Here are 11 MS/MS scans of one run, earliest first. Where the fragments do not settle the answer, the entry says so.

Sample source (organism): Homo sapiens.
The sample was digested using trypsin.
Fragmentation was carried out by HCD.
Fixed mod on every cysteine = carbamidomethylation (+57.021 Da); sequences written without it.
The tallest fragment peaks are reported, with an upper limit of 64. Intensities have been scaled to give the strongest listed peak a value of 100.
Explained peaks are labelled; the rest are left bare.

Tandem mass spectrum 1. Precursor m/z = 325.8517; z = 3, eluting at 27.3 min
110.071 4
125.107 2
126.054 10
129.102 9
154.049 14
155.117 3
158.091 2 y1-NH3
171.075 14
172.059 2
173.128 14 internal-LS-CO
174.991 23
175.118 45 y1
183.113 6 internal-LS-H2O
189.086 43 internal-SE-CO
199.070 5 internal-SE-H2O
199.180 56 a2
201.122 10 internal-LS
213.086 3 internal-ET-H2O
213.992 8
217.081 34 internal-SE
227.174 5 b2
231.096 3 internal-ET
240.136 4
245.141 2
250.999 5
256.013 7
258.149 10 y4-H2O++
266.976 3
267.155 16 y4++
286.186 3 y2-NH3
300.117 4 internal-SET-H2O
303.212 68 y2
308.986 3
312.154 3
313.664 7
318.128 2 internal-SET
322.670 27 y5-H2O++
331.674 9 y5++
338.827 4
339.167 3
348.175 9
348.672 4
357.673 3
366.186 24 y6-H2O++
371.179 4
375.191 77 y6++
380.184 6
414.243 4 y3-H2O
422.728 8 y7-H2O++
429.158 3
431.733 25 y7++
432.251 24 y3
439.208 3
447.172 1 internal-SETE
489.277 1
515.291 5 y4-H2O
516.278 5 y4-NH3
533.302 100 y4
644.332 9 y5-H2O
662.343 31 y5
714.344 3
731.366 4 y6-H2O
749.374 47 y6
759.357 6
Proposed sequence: LLSETEKR (near certain, 99%)
Precursor error: -6.5 ppm
Matched intensity: 81%
Taxon: Homo sapiens

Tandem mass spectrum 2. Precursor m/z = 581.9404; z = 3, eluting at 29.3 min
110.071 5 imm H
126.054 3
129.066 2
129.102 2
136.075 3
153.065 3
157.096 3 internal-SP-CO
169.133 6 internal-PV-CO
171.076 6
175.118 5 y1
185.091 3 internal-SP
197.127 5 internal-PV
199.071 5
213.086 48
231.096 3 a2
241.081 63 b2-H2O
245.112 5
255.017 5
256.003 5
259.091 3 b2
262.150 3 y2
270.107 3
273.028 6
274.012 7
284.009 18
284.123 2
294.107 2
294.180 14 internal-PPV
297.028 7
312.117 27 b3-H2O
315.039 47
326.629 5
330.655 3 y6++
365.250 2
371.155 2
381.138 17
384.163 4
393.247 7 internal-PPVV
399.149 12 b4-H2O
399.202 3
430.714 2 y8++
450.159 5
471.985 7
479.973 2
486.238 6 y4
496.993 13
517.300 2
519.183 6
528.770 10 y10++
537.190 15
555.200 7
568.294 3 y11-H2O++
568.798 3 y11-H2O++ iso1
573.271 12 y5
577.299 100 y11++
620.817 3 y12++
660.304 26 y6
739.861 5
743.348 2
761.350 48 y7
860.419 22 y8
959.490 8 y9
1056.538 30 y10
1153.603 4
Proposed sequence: (ac)-SEASSSPPVVTSSSHSR (near certain, 99%)
Precursor error: -4.4 ppm
Matched intensity: 61%
Taxon: Homo sapiens

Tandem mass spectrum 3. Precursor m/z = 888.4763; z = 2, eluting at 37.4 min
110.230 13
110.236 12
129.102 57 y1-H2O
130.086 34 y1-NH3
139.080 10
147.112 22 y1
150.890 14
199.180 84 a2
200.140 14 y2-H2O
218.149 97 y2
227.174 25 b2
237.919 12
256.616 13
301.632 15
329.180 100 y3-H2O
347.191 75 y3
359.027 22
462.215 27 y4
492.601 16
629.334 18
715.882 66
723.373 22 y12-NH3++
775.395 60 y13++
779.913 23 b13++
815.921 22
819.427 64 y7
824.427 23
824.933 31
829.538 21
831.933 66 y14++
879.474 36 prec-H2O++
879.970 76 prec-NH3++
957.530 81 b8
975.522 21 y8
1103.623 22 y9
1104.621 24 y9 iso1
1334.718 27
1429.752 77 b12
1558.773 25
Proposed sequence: LLSETEKRPFIDEAK (likely, 75%) or LLTESEKRPFIDEAK (long shot, 25%)

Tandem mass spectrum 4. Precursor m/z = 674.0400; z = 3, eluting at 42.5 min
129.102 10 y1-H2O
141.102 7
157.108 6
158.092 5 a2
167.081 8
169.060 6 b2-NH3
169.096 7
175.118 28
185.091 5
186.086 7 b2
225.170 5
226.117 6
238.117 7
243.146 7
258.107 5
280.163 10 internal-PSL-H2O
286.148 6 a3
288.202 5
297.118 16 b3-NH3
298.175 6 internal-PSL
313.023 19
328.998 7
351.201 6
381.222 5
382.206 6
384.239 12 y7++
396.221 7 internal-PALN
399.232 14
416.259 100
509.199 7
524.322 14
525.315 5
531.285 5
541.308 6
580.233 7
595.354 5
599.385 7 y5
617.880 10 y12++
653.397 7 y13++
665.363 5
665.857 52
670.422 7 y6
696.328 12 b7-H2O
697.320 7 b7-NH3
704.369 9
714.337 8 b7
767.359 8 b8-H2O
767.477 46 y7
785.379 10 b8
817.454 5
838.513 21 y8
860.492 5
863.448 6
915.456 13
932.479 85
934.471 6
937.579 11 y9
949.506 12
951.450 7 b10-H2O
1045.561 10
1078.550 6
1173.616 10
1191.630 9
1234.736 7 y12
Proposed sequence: QGQETAVAPSLVAPALNKPK isolated at M+1 (very likely, 90%)
Matched intensity: 32%
Taxon: Homo sapiens

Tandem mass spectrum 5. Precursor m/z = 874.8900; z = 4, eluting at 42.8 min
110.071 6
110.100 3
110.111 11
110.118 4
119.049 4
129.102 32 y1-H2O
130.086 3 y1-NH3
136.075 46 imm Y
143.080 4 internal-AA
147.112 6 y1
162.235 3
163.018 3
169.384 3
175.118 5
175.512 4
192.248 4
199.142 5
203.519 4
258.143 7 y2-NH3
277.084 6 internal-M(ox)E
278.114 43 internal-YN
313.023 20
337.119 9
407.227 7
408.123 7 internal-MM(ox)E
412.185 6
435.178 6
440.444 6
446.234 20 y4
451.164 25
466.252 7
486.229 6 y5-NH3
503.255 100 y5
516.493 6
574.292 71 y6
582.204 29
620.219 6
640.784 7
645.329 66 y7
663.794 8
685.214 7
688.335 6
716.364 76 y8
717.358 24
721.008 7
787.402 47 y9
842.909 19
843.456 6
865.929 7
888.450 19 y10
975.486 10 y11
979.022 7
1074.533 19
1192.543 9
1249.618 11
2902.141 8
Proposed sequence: (carb)-MYNMM(ox)ETELKPPGPQQTSGGGGGNSTAAAAGGNQK (toss-up, 50%) or (carb)-MYNM(ox)METELKPPGPQQTSGGGGGNSTAAAAGGNQK (long shot, 35%)
Taxon: Homo sapiens

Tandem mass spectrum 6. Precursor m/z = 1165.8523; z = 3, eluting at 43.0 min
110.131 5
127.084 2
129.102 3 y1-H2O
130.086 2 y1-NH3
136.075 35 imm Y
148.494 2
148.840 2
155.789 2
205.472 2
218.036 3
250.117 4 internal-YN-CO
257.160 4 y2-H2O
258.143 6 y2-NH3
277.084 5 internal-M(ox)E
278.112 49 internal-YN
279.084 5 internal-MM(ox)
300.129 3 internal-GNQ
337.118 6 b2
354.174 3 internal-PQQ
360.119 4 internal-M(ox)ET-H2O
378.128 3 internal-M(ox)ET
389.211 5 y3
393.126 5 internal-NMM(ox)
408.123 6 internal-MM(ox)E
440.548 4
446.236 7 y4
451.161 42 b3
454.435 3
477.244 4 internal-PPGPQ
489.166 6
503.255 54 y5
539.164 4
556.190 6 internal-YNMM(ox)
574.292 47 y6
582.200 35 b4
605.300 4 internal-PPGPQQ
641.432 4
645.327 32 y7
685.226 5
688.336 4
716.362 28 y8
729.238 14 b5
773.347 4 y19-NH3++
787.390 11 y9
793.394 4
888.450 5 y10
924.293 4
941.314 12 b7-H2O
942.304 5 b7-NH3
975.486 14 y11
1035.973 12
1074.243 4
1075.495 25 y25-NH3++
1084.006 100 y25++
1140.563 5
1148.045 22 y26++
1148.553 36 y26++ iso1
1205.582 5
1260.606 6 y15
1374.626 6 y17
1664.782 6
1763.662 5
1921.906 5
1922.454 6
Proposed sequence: (ac)-MYNMM(ox)ETELKPPGPQQTSGGGGGNSTAAAAGGNQK (very likely, 90%)
Precursor error: -4.3 ppm
Matched intensity: 86%
Taxon: Homo sapiens

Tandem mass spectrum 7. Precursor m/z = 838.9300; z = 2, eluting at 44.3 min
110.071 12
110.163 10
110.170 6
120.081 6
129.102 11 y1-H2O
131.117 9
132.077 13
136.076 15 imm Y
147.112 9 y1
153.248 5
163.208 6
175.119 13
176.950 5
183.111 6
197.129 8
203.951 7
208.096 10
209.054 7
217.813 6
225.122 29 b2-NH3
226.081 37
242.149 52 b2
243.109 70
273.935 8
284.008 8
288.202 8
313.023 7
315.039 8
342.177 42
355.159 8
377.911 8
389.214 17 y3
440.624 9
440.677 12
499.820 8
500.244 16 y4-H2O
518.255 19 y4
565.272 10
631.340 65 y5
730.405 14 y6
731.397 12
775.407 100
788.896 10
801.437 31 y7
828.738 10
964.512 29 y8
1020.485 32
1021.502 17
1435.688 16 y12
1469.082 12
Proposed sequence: LQLDN(deam)QYAVLENQK (toss-up, 40%) or LQLDNQ(deam)YAVLENQK (long shot, 25%) or LQLDNQYAVLENQK isolated at M+1 (long shot, 25%)
Taxon: Homo sapiens

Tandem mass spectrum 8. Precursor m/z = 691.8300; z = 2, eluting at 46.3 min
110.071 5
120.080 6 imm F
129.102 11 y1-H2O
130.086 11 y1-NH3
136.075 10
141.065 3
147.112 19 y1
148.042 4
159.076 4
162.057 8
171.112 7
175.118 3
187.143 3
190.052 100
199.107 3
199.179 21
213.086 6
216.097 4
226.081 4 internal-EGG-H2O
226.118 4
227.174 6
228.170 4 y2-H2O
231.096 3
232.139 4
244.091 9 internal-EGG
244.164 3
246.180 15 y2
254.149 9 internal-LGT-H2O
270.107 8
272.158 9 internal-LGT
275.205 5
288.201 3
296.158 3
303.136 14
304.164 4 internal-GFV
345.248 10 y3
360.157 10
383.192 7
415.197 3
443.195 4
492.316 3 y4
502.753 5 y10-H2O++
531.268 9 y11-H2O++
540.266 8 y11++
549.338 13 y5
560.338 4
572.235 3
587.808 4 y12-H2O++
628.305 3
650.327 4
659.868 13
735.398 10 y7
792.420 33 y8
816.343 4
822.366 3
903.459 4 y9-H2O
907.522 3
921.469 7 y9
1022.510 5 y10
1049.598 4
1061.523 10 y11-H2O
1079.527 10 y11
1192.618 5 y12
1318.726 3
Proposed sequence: (carb)-M(ox)LGTEGGEGFVVK (near certain, 99%)
Precursor error: -6.7 ppm
Matched intensity: 44%
Taxon: Homo sapiens

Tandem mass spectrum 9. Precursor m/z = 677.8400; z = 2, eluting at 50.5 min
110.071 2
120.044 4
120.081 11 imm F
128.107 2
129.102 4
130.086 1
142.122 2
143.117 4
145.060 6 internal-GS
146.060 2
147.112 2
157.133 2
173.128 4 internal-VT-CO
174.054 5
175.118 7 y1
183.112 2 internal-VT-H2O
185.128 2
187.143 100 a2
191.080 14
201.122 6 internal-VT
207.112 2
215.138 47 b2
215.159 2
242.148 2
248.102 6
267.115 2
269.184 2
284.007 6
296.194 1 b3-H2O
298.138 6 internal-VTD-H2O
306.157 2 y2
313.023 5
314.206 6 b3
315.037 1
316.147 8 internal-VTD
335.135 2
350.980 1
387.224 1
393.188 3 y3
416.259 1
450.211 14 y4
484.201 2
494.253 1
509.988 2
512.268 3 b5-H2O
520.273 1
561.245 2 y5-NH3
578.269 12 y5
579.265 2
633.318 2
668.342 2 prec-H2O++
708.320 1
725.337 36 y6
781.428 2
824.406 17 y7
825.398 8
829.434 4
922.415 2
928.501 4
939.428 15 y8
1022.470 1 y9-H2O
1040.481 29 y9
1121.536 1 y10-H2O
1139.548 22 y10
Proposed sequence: TIVTDVFQGSMR isolated at M+1 (very likely, 90%)
Matched intensity: 77%
Taxon: Homo sapiens

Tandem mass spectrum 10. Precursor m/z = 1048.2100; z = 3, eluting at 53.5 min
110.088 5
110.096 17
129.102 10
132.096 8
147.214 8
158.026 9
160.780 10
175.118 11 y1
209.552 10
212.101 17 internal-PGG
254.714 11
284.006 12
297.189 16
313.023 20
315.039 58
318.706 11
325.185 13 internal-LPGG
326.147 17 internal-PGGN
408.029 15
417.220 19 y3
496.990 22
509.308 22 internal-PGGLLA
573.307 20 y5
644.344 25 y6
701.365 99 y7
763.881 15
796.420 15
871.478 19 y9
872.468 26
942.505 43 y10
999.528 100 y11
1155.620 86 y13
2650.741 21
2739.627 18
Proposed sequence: DKYTLPGGLLAPGGNSMASGVGVGAGLGAGVNQR isolated at M+1 (very likely, 85%)
Matched intensity: 59%
Taxon: Homo sapiens

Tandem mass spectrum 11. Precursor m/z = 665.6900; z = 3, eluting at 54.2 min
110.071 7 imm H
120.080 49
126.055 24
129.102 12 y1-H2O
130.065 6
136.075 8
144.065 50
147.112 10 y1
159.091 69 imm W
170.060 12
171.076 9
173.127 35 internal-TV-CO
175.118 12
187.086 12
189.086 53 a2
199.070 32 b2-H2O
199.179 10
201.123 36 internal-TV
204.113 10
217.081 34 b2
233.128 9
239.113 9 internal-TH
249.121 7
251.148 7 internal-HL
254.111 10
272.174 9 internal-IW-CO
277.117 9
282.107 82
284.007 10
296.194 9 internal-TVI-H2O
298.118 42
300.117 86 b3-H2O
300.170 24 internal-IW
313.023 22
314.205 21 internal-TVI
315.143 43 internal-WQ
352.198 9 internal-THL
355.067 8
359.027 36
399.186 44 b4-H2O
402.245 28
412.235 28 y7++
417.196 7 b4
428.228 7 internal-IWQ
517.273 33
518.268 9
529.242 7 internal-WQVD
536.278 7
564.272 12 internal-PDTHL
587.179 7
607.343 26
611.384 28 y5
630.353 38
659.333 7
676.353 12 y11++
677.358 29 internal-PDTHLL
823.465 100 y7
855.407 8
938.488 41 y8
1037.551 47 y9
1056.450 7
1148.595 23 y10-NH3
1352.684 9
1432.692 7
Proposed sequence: DTTVIIWQVDPDTHLLK isolated at M+1 (very likely, 90%)
Matched intensity: 59%
Taxon: Homo sapiens